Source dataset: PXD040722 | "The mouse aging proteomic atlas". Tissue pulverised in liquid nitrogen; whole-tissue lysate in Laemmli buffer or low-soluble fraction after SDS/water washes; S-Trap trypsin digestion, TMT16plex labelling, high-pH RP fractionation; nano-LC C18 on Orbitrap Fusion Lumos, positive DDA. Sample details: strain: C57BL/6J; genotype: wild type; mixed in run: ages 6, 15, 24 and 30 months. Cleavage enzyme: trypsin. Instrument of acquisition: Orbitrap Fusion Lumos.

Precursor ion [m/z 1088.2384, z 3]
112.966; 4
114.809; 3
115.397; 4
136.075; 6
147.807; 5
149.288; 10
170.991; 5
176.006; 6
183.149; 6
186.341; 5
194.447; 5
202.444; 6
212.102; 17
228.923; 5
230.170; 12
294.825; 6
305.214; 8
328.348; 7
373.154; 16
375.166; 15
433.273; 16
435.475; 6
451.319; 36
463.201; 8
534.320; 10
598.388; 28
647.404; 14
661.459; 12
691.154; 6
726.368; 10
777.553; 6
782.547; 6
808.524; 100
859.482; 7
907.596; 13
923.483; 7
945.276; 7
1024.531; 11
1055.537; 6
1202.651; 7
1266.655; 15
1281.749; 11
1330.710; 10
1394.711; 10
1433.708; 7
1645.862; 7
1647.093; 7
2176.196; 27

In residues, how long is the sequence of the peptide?
Residues: 23.

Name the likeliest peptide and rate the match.
[TMTpro]-QTIM[Oxidation]ETLEQGPM[Oxidation]QASPNYVPIFK[TMTpro], very strong, 99%

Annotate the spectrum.
451.319 is y1; 598.388 is y2; 808.524 is y4; 907.596 is y5; 1281.749 is y8; 433.273 is b1; 534.320 is b2; 647.404 is b3; 923.483 is b5; 1024.531 is b6; 1266.655 is b8; 1394.711 is b9; 859.482 is b5-CH4SO; 1202.651 is b8-CH4SO; 1330.710 is b9-CH4SO; 212.102 is internal PN; 373.154 is internal PM[Oxidation]Q; 375.166 is internal PNY; 136.075 is imm. Y; 305.214 is intact tag

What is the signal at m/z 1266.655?
The ion b8 accounts for m/z 1266.655: the first 8 residues (QTIMETLE), charge 1+.

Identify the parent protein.
Exocyst complex component 3 (Exoc3, Q6KAR6), residues 719 to 741.

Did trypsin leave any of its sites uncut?
There are none.

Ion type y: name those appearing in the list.
y1, y2, y4, y5 and y8.